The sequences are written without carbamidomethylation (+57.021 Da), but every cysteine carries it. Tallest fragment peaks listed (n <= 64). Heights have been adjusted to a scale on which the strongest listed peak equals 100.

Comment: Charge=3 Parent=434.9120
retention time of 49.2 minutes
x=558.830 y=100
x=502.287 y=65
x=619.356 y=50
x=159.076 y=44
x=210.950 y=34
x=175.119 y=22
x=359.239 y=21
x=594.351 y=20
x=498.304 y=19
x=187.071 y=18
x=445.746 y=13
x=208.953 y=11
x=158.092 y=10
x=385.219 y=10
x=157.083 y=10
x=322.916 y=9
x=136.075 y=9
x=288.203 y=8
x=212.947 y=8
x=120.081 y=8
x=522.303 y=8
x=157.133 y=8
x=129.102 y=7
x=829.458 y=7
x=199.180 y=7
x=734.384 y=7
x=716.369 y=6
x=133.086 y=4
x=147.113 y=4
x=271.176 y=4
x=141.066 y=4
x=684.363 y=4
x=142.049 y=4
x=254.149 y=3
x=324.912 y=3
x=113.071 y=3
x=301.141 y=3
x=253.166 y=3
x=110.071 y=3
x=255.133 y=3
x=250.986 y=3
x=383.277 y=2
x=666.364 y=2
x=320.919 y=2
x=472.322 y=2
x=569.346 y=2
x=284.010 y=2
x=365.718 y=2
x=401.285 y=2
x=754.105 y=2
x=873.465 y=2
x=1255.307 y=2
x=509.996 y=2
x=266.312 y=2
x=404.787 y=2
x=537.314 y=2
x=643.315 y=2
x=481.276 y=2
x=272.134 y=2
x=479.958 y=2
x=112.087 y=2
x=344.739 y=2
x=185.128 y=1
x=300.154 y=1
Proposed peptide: N(+0.98)ALLRDPYALR (0.99)
Modifications: deamidation on N1; Elemental formula: C58H95N17O17; Share of listed intensity explained: 73%; Bonds covered: 10 of 10; Source protein: Phosphorylase b kinase gamma catalytic chain, liver/testis isoform (PHKG2, P15735); Location: 334-344; Taxon: Homo sapiens
Assigned peaks:
- imm. R-NH3, 112.087
- imm. Y, 136.075
- internal AL-CO, 157.133
- y1-NH3, 158.092
- a2, 159.076
- y1, 175.119
- internal AL, 185.128
- b2, 187.071
- y2-NH3, 271.176
- internal RD, 272.134
- y2, 288.203
- b3, 300.154
- y3, 359.239
- internal LLR, 383.277
- internal LRD, 385.219
- y7^2, 445.746
- internal LLRD, 498.304
- y8^2, 502.287
- y4, 522.303
- y9^2, 558.830
- b5, 569.346
- y10^2, 594.351
- y5, 619.356
- b6, 684.363
- y6-H2O, 716.369
- y6, 734.384
- y7-NH3, 873.465

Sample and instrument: Taxonomy: Homo sapiens. Peptides were produced with trypsin as the protease. The fragmentation method was HCD.